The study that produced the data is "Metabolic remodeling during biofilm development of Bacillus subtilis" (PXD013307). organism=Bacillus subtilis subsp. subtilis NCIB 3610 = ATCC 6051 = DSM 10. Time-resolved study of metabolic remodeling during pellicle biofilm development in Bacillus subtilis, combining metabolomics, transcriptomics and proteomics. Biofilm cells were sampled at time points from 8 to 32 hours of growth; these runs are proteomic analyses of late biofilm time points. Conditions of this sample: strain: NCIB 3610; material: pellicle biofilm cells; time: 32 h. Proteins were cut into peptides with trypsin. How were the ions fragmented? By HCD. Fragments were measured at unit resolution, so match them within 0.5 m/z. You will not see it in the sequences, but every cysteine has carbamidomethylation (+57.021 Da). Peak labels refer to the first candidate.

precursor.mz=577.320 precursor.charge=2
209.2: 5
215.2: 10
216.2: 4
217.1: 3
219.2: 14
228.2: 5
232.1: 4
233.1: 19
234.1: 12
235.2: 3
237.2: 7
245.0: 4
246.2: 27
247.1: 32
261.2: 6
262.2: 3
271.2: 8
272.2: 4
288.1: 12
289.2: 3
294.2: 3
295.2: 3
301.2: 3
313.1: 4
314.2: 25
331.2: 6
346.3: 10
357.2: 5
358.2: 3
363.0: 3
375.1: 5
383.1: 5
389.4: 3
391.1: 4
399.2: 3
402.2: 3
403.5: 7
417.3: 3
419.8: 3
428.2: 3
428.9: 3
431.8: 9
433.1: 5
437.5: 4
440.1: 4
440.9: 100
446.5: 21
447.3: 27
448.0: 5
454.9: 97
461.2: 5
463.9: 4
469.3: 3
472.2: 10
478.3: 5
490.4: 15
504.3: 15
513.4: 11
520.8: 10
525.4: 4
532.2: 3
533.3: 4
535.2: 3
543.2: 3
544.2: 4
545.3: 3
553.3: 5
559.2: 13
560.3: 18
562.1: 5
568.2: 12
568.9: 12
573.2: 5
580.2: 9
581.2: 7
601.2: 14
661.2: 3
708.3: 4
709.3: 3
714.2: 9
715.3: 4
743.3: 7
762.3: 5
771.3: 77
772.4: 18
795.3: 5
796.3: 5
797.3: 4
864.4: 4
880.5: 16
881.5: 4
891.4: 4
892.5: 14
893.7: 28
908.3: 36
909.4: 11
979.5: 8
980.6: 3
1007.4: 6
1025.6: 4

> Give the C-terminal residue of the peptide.
Lysine [K].

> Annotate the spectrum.
y2 246.2, y3 383.1, y4 440.1, y5 553.3, b3 357.2, b4 472.2, b5 601.2, b6 714.2, b7 771.3, b8 908.3, b8^2 454.9, b9 1007.4, b9^2 504.3, b8-17 891.4, prec-18^2 568.2, b6 isotope 715.3, b7 isotope 772.4, b8 isotope 909.4

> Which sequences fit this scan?
SLRDELGHVK
Chance of being right: 99%

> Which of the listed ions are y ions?
y2, y3, y4 and y5.

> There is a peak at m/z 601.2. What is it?
m/z 601.2 is labelled b5, which refers to the first 5 residues (SLRDE), charge 1+.

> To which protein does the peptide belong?
Cell shape-determining protein MreC (mreC, Q01466), residues 98 to 107.

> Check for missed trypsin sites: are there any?
Missed after R3; count 1.